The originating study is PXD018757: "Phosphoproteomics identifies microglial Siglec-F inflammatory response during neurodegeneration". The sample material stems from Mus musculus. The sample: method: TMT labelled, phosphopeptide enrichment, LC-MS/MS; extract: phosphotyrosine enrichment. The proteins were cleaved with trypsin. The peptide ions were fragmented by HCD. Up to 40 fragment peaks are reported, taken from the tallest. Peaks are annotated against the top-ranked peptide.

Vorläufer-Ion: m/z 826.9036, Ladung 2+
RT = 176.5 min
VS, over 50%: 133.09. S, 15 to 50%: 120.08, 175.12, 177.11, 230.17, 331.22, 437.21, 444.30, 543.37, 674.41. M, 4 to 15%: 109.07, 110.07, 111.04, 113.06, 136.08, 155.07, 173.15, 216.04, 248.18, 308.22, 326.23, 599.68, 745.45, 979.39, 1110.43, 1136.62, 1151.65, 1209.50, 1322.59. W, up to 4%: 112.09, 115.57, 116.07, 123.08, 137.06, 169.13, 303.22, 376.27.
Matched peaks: 175.12 is y1+ +R | 437.21 is y3+ +FD | 979.39 is y7+ | 1110.43 is y8+ +M | 1209.50 is y9+ +V | 1322.59 is y10+ +L | 331.22 is b1+ +(tmt)-T | 444.30 is b2+ +L | 543.37 is b3+ +V | 674.41 is b4+ +M | 745.45 is b5+ +A | 303.22 is a1+ | 112.09 is imm. R-NH3 | 120.08 is imm. F | 136.08 is imm. Y | 216.04 is imm. Y(ph) | 230.17 is tag ion
Sequence: (tmt)-TLVMAIY(ph)DFDR (prob. 0.99)
Formula: C69[13C]4H115N15[15N]O23PS
Monoisotopic mass: 1651.7884 Da
Intensity explained: 53%
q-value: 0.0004
Neutral mass: 1651.793 Da
Order taken from the database: I6-D8, F9-D10